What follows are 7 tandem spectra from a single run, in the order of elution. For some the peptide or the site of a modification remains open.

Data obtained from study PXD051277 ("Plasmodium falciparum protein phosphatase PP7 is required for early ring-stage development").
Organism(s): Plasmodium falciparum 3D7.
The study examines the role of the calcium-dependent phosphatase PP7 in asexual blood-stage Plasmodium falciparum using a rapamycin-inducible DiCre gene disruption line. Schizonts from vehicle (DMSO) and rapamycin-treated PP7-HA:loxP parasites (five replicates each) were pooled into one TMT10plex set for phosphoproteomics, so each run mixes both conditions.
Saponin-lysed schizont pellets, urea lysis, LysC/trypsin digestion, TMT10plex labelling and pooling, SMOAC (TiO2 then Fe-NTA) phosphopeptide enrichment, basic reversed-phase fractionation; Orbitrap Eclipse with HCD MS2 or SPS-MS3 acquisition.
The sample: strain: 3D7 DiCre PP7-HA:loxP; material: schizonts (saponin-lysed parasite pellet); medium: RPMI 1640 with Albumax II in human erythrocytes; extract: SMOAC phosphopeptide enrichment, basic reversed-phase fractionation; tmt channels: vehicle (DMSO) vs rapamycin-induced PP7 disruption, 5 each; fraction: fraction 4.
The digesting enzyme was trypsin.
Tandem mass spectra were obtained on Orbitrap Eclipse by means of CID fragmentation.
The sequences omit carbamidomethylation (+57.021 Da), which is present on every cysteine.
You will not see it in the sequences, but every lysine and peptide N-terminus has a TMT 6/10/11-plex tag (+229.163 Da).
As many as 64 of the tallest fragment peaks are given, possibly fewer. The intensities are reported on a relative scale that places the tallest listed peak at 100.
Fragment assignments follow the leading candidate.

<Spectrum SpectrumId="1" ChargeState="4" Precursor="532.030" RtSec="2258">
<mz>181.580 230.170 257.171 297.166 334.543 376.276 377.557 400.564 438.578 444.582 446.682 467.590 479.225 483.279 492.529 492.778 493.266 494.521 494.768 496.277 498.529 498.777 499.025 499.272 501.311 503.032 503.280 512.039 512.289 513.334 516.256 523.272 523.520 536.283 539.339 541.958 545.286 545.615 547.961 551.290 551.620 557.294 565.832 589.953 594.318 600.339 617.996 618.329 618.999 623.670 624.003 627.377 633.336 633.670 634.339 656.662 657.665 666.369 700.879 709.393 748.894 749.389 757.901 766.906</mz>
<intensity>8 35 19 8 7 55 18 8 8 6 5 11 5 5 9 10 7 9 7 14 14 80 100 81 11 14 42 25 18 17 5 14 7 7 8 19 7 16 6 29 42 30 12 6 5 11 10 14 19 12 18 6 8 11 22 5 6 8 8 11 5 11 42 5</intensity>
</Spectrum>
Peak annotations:
230.170 intact tag
257.171 y2++
334.543 b4+++
376.276 y1
377.557 b5+++
444.582 b7+++
501.311 b4++
513.334 y2
565.832 b5++
600.339 b6-H2O++
627.377 y3
666.369 b7++
700.879 b8-H3PO4++
757.901 b9-H3PO4++
Hits:
  ERKEESNS(+79.97)NHK, probability 65%
  ERKEES(+79.97)NSNHK, probability 35%
The peaks do not settle the modification site.

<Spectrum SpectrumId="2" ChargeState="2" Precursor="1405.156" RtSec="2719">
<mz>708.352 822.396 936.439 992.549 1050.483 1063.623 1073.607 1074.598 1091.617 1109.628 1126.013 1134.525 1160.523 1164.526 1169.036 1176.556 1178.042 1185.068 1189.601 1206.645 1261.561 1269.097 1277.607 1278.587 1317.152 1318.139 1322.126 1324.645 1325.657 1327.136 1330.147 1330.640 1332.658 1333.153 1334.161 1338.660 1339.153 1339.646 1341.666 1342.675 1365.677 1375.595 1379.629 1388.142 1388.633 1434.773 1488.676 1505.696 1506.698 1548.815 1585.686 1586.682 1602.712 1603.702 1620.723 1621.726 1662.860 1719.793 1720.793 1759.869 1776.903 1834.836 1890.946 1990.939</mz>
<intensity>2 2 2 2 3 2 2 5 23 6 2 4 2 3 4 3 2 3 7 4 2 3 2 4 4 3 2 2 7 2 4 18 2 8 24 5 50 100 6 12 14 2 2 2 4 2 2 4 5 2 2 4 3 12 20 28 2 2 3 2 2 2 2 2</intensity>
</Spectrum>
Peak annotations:
708.352 b4
822.396 b5
936.439 b6
992.549 y6-H3PO4
1050.483 b7
1091.617 y7-H3PO4
1164.526 b8
1189.601 y7
1206.645 y8-H3PO4
1375.595 b10-NH3
1488.676 b11-NH3
1505.696 b11
1506.698 b11 13C
1602.712 b12-H2O
1603.702 b12-NH3
1620.723 b12
1621.726 b12 13C
1719.793 b13
1720.793 b13 13C
Hits:
  NSYNNNNNNNIDVNRYNS(+79.97)K, probability 99%
Calculated monoisotopic mass: 2808.2982 Da | Explained intensity: 27% | Cleavages seen: 8 of 18

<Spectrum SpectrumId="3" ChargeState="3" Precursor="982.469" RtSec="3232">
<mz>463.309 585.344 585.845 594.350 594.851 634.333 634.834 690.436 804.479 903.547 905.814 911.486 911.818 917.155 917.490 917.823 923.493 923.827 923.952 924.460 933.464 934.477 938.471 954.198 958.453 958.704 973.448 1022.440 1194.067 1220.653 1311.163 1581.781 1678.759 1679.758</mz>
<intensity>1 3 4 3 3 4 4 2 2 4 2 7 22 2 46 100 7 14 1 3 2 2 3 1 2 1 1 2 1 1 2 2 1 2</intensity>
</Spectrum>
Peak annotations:
463.309 y2
585.344 b7-H3PO4++
585.845 b7-H3PO4++ 13C
634.333 b7++
634.834 b7++ 13C
690.436 y5
804.479 y6
903.547 y7
1678.759 y13
1679.758 y13 13C
Hits:
  GRKAS(+79.97)NDSYENS(+79.97)DVNGAVSK, probability 55%
  GRKAS(+79.97)NDS(+79.97)YENSDVNGAVSK, probability 30%
The peaks do not settle the modification site.

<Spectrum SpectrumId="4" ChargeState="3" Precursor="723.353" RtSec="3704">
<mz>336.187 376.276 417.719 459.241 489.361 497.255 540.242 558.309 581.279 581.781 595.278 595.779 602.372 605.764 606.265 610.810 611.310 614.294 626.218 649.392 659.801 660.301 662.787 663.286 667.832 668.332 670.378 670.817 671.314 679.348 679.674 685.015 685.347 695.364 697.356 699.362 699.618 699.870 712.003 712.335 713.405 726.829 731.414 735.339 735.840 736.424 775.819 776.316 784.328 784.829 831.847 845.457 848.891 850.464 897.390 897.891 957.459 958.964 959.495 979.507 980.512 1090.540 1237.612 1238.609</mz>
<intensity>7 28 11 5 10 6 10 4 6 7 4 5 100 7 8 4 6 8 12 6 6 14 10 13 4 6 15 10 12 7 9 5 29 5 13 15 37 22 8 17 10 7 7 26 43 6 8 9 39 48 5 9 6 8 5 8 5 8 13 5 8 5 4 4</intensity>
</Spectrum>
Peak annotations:
376.276 y1
459.241 b2
489.361 y2
558.309 b3
595.278 b8++
595.779 b8++ 13C
610.810 b9-H3PO4++
649.392 y3
659.801 b9++
667.832 b10-H3PO4++
668.332 b10-H3PO4++ 13C
736.424 y4
850.464 y5
979.507 y6
Hits:
  NDVIHS(+79.97)DVENSCIK, probability 90%
Calculated monoisotopic mass: 2167.0386 Da | Explained intensity: 12% | Cleavages seen: 8 of 13

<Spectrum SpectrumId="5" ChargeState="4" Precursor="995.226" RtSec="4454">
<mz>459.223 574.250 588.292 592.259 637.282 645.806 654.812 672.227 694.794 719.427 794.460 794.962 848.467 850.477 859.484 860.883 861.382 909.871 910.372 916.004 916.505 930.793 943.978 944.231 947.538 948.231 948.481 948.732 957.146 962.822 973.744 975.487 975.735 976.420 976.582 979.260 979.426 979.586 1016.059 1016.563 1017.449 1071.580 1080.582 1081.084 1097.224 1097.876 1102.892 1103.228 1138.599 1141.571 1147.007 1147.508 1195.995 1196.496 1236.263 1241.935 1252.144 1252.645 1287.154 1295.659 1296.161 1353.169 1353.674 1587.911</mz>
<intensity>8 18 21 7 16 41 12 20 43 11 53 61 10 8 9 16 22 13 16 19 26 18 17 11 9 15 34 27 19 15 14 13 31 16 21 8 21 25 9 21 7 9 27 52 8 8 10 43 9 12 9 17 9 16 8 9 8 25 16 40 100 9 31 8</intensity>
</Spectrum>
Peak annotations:
459.223 b2-H3PO4
574.250 b3-H3PO4
588.292 b6-H3PO4++
637.282 b6++
645.806 b7-H3PO4++
672.227 b3
694.794 b7++
719.427 y4
794.460 y10++
794.962 y10++ 13C
848.467 y5
860.883 b11-H3PO4++
861.382 b11-H3PO4++ 13C
909.871 b11++
910.372 b11++ 13C
916.004 y12++
916.505 y12++ 13C
947.538 y6
1016.059 y14++
1016.563 y14++ 13C
1071.580 y15-H2O++
1080.582 y15++
1081.084 y15++ 13C
1102.892 y23+++
1147.007 b16-H3PO4++
1147.508 b16-H3PO4++ 13C
1195.995 b16++
1196.496 b16++ 13C
1252.144 y18++
1287.154 y19-NH3++
1295.659 y19++
1296.161 y19++ 13C
1353.169 y20++
1587.911 y10
Hits:
  CS(+79.97)DKEDDSPMDESINEPKGEVEQTNK, probability 90%
Calculated monoisotopic mass: 3976.8730 Da | Explained intensity: 61% | Cleavages seen: 11 of 25

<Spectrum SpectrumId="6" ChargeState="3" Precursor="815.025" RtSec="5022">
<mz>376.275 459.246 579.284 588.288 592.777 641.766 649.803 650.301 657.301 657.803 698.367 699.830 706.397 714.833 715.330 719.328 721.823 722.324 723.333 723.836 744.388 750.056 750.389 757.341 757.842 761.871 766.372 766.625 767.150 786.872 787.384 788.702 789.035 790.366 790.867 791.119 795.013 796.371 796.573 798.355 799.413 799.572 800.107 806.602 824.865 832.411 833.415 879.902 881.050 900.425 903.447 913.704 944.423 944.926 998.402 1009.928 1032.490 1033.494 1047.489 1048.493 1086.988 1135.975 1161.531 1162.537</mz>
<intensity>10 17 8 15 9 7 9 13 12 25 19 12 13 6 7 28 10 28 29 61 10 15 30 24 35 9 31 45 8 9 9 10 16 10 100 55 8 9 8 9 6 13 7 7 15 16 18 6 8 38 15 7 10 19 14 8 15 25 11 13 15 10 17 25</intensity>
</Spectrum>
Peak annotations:
459.246 y3
588.288 y4
592.777 b10-H3PO4++
641.766 b10++
649.803 y10++
650.301 y10++ 13C
657.301 b11-H3PO4++
698.367 b6-H3PO4
719.328 y5
721.823 b12-H3PO4++
723.333 y11++
757.341 b13-H3PO4++
757.842 b13-H3PO4++ 13C
832.411 y6
900.425 b8-H3PO4
903.447 y7
998.402 b8
1032.490 y8
1047.489 b9-H3PO4
1048.493 b9-H3PO4 13C
1161.531 y9
Hits:
  VGAGS(+79.97)DSDFHEEAIMEFHR, probability 80%
  VGAGSDS(+79.97)DFHEEAIMEFHR, probability 20%
The peaks do not settle the modification site.

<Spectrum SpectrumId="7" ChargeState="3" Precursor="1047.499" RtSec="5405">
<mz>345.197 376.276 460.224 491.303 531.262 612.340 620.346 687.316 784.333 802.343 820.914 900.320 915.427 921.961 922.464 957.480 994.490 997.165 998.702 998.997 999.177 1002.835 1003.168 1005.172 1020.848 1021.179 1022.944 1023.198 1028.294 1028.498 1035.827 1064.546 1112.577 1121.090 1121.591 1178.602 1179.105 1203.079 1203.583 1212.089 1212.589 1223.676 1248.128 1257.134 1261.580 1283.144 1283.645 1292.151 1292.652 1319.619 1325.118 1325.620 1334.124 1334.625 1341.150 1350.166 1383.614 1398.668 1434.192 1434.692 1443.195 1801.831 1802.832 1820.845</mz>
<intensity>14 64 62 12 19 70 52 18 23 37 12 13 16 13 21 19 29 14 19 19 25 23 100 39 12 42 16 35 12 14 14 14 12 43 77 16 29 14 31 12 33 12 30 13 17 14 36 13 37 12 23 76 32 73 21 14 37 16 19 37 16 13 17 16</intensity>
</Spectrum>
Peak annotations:
345.197 b1
376.276 y1
460.224 b2
491.303 y2
531.262 b3
612.340 y6++
620.346 y3
687.316 b5-H3PO4
802.343 b6-H3PO4
820.914 y10++
900.320 b6
915.427 b7-H3PO4
921.961 y12++
922.464 y12++ 13C
957.480 y13++
998.997 y14-H2O++
1064.546 y15++
1112.577 y16-NH3++
1121.090 y16++
1121.591 y16++ 13C
1178.602 y17++
1179.105 y17++ 13C
1212.089 b19-H3PO4++
1212.589 b19-H3PO4++ 13C
1223.676 y6
1292.151 y20-H3PO4++
1292.652 y20-H3PO4++ 13C
1334.124 b21-H3PO4++
1334.625 b21-H3PO4++ 13C
Hits:
  DDAS(+79.97)SDILTATTSTNDMKDEDK, probability 55%
  DDASS(+79.97)DILTATTSTNDMKDEDK, probability 45%
The peaks do not settle the modification site.